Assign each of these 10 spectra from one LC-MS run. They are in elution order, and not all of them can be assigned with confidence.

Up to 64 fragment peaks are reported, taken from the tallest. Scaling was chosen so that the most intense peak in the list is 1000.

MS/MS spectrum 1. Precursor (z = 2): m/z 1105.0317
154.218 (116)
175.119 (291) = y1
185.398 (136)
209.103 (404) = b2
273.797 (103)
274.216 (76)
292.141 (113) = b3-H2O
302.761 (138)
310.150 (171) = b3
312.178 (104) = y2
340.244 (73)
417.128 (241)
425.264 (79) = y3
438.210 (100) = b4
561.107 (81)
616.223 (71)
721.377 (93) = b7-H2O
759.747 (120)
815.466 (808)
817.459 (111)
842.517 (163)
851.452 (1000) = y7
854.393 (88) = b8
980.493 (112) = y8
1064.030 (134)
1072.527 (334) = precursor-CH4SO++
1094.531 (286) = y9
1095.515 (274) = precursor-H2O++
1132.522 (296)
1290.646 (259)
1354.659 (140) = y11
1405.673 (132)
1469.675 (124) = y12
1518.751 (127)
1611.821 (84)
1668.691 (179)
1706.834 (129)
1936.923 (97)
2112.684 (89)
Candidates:
1. AHTQSTIDM[Oxidation]LNEPQNSLHR as its M+1 isotope, probability 0.99
Formula: C90H146N30O33S
Bond coverage: 11 of 18
Taxon: Drosophila melanogaster

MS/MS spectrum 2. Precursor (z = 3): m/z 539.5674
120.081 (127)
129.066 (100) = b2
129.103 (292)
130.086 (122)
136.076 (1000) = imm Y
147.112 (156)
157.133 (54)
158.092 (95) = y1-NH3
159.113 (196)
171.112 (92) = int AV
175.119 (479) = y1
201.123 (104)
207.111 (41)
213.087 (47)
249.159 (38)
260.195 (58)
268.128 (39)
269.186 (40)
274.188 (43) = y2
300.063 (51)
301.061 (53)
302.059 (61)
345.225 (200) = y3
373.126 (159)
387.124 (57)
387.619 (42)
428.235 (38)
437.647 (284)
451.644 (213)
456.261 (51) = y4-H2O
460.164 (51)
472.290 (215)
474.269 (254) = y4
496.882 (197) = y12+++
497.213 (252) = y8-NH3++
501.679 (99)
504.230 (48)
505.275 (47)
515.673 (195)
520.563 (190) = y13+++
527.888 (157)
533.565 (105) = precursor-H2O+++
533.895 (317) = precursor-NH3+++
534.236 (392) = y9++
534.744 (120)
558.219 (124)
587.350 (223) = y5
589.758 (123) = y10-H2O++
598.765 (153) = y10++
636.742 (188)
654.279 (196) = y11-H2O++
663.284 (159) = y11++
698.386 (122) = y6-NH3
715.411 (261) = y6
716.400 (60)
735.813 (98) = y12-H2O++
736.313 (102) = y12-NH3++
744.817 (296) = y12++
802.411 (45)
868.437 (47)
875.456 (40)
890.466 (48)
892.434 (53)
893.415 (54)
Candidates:
1. GAYEEGQEQLEAVR with a calcium ion in place of two protons (+37.947 Da); the site is not settled, probability 0.90

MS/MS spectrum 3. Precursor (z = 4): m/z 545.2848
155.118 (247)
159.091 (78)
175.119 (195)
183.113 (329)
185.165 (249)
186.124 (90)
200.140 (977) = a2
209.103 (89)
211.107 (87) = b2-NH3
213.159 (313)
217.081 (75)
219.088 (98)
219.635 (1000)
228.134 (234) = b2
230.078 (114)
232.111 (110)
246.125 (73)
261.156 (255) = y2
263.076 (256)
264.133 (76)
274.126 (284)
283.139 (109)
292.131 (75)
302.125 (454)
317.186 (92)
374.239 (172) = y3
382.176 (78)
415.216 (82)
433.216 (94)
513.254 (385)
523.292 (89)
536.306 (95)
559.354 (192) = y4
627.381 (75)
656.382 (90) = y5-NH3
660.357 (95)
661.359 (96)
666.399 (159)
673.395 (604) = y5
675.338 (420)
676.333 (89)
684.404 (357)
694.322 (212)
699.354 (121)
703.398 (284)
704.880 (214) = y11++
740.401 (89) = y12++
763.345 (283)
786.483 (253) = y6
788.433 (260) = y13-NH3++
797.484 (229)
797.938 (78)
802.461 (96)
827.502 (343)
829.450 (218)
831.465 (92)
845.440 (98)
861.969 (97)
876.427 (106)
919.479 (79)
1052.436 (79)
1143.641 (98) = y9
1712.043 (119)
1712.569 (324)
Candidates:
1. NLNDEIAHQDELINK[Carbamidomethyl]LNK, probability 0.90
Formula: C92H152N28O33
Bond coverage: 9 of 17

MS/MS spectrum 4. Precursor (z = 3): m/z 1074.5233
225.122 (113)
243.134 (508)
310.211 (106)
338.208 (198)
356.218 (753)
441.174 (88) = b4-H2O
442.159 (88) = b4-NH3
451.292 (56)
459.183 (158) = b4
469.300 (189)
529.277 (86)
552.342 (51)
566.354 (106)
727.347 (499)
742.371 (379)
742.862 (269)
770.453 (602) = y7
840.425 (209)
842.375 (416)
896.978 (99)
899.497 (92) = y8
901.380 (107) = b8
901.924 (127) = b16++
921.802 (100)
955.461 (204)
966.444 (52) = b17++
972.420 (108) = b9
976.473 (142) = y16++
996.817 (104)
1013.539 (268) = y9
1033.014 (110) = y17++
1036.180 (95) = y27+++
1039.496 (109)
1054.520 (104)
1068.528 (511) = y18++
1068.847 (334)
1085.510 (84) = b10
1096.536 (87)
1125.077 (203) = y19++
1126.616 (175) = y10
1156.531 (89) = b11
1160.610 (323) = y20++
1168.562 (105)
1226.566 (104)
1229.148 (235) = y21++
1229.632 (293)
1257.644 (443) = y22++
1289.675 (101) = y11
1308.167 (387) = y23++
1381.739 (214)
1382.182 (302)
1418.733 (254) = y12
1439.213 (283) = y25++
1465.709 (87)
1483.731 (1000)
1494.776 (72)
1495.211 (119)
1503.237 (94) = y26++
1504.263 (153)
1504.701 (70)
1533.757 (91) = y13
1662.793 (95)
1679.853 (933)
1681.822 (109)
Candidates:
1. NTQDFTGHALALFRDDEYLNEPAVNTIR as its M+1 isotope, probability 0.99
Formula: C141H214N40O47
Bond coverage: 19 of 27
Taxon: Drosophila melanogaster

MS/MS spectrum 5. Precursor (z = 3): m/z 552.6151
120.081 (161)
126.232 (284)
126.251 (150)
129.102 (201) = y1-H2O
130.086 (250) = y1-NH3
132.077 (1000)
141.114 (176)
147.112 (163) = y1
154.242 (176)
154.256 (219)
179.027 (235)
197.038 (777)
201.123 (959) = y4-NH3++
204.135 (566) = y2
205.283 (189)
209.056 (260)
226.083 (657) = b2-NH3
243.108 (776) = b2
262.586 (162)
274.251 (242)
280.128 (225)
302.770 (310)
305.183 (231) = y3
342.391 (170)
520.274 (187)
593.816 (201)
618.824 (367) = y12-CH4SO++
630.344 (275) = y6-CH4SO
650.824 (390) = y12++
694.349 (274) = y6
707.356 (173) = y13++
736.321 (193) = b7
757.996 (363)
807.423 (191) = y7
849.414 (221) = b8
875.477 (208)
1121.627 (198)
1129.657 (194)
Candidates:
1. NQIDTAALIEM[Oxidation]LTGK with a sodium ion in place of a proton (+21.982 Da) (unlocalised), probability 0.90

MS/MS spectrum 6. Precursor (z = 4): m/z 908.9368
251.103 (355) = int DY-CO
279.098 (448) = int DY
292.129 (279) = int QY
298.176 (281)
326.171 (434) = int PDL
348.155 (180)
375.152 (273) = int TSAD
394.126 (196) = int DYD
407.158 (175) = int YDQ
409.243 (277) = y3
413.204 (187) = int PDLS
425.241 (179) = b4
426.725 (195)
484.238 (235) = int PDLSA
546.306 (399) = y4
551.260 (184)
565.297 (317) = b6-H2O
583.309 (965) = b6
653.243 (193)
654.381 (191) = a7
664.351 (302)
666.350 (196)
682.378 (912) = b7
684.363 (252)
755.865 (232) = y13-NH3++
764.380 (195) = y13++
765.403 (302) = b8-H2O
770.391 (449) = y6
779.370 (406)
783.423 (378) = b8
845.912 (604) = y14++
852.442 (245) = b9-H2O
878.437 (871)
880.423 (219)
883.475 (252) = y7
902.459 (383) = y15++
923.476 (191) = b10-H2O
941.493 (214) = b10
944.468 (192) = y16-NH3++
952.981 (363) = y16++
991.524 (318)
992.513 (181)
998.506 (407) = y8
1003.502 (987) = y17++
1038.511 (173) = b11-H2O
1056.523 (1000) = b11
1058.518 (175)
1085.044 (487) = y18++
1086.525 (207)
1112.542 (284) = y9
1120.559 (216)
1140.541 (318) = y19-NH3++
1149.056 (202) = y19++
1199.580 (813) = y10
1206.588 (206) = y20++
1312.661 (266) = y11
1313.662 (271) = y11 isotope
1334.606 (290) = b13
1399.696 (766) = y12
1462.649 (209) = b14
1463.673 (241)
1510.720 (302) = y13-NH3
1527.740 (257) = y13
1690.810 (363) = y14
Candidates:
1. VPDLSAVTSADYDQYTTLYQSLSNDISHHYVK as its M+2 isotope, probability 0.95
Formula: C161H240N40O56
Bond coverage: 23 of 31
Taxon: Drosophila melanogaster

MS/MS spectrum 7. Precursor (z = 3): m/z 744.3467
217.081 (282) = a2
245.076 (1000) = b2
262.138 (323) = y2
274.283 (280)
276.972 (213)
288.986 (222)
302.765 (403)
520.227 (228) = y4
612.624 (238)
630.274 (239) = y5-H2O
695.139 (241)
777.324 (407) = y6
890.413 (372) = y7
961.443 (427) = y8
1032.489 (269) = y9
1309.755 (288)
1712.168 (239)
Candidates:
1. DELQAALEEAEAALEQEEN[Deamidated]K, probability 0.85
2. another sequence or form, probability 0.15
Formula: C92H147N23O41
Bond coverage: 7 of 19

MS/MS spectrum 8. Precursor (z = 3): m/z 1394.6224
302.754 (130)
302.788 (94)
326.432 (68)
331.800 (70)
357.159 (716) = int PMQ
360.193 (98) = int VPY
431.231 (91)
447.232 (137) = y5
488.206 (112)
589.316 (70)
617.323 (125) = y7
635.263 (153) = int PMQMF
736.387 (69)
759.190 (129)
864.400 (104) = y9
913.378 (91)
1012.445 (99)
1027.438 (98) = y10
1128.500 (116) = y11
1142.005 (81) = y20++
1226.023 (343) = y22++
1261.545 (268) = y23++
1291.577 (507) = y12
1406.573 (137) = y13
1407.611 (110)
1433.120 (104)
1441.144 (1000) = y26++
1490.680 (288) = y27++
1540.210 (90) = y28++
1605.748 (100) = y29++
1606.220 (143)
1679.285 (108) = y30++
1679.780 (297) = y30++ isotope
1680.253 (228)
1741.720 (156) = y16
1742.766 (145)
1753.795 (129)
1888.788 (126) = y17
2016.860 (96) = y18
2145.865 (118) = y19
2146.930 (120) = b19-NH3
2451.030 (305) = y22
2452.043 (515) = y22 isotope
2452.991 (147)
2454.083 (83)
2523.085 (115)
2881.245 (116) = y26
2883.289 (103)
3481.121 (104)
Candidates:
1. GMPMQMFFMVVPYVAPAHEQFSTFDYTYSC[Carbamidomethyl]GIGSGAR as its M+2 isotope, probability 0.55
2. GMPMQ[Deamidated]MFFMVVPYVAPAHEQFSTFDYTYSC[Carbamidomethyl]GIGSGAR as its M+1 isotope, probability 0.30
Either deamidation, or the instrument picked a heavier isotope.
Taxon: Drosophila melanogaster

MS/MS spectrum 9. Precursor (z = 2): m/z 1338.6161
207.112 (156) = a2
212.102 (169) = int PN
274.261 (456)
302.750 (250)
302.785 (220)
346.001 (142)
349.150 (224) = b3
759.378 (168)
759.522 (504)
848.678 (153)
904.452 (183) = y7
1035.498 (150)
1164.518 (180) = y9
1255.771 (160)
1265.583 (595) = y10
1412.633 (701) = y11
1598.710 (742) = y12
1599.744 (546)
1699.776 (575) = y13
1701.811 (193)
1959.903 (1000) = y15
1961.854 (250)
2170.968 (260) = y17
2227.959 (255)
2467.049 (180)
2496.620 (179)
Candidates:
1. SFNVGPNPYTWFTMEALEETWR as its M+1 isotope, probability 0.85
2. another sequence or form, probability 0.15
Formula: C124H171N29O36S
Bond coverage: 9 of 21
Taxon: Drosophila melanogaster

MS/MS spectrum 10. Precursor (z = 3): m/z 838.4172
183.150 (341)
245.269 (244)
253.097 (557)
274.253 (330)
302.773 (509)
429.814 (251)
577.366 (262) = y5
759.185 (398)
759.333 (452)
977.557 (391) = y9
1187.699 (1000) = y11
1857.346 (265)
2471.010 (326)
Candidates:
1. WM[Oxidation]PDADFGTWTPLTEVAGLFLK as its M+2 isotope, probability 0.60
2. another sequence or form, probability 0.40

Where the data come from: Species: Drosophila melanogaster. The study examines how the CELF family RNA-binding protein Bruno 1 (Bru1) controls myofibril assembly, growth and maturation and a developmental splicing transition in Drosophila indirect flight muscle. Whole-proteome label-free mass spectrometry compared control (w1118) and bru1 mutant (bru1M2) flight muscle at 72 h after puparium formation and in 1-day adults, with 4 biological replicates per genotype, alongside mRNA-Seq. Experimental condition: material: flight muscle. The digestion used trypsin. The instrument was Q Exactive HF, and the fragmentation method was HCD.